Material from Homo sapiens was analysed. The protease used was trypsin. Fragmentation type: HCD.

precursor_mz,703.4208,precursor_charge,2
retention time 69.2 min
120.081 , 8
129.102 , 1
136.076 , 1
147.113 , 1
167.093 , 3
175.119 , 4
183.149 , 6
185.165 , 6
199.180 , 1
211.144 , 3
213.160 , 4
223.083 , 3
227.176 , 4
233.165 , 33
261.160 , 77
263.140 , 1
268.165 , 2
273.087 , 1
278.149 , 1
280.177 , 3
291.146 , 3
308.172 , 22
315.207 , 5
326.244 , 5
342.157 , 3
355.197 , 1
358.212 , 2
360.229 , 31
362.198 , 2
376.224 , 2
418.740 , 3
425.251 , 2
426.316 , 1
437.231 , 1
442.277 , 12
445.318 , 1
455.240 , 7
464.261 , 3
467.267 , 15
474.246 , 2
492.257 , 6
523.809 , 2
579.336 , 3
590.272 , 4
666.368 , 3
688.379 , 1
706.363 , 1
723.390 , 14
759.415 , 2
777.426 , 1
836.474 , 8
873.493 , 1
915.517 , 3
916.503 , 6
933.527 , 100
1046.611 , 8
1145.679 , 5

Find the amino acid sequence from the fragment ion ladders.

The 2+ precursor ion, m/z 703.4208, has neutral mass 1404.827 Da.

Series: y; read from: C-terminus; start: water plus a proton (19.018):
y1 175.119: +156.101 = R
y 442.277: +267.158 = an open gap
y 579.336: +137.059 = H
y 666.368: +87.032 = S
y 723.390: +57.022 = G
y 836.474: +113.084 = L/I
y 933.527: +97.053 = P
y 1046.611: +113.084 = L/I
y 1145.679: +99.068 = V
Between the last y ion and the whole peptide (MH+): 260.16 = possibly F + L/I (order not shown)

Start at 1.007 (a proton) and follow the b series from the N-terminus:
b2 261.160: +260.153 = possibly F + L/I (order not shown)
b3 360.229: +99.069 = V

So far the sequence reads <gap 260.153>VLPLGSH<gap 267.158>R, with masses in place of the unread parts. L = Leu or Ile.

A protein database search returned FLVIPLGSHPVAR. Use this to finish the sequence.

- FL: calculated 260.152, observed 260.153
- PVA: calculated 267.158, observed 267.158
Whole peptide: calculated 1404.824 Da, measured 1404.827.

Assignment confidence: confident, 99%
Peak annotations:
- imm. F, 120.081
- y1+, 175.119
- internal IP-CO, 183.149
- internal LV-CO, 185.165
- internal IP, 211.144
- internal LV, 213.160
- a2+, 233.165
- b2+, 261.160
- internal PLG, 268.165
- internal LVI, 326.244
- internal PLGS, 355.197
- b3+, 360.229
- y7++, 362.198
- y8++, 418.740
- y4-NH3+, 425.251
- y4+, 442.277
- y9++, 467.267
- internal PLGSH, 492.257
- y10++, 523.809
- y5+, 579.336
- y6+, 666.368
- y7-NH3+, 706.363
- y7+, 723.390
- y8+, 836.474
- y9-H2O+, 915.517
- y9-NH3+, 916.503
- y9+, 933.527
- y10+, 1046.611
- y11+, 1145.679